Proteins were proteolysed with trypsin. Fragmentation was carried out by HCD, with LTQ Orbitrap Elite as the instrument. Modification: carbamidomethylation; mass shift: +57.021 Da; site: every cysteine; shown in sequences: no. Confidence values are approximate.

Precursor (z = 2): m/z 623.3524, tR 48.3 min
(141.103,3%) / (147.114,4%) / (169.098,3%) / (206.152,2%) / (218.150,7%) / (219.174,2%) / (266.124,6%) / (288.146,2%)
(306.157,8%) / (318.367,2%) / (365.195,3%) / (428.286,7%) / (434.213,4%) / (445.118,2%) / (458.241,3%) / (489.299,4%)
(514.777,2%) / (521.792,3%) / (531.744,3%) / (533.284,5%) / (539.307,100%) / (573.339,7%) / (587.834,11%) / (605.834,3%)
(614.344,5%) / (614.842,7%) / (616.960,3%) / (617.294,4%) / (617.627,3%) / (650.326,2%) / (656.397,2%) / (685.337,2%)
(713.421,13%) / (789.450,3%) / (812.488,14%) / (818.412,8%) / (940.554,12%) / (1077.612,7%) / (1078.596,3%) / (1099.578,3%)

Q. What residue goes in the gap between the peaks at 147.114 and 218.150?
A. The residue matching the gap of 71.036 is alanine (A), residue mass 71.037.

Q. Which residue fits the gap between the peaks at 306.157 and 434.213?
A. They sit 128.056 apart, and that matches glutamine (Q) (residue mass 128.059).

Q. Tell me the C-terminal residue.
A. The residue is lysine (K).

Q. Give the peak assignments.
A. a2 141.10, y1 147.11, b2 169.10, y2 218.15, HQ internal 266.12, b3-18 288.15, b3 306.16, HQV internal 365.20, y4 428.29, b4 434.21, b8^2 458.24, b9^2 514.78, b5 533.28, y9^2 539.31, y10^2 587.83, p-18^2 614.34, p-17^2 614.84, y5 656.40, y6 713.42, y7 812.49, b7 818.41, y8 940.55, y9 1077.61, b10 1099.58

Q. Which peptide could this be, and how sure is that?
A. {"APHQVGK(succ)PIAK": "firm"}

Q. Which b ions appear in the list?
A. b2, b3, b4, b5, b7, b8, b9 and b10.

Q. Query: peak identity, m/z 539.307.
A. The signal at m/z 539.307 is annotated y9^2: the last 9 residues (HQVGKPIAK), charge 2+.

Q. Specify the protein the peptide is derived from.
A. Acetyl-CoA hydrolase (ACH1, P32316), residues 94 to 104.

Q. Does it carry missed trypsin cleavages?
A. No site was missed.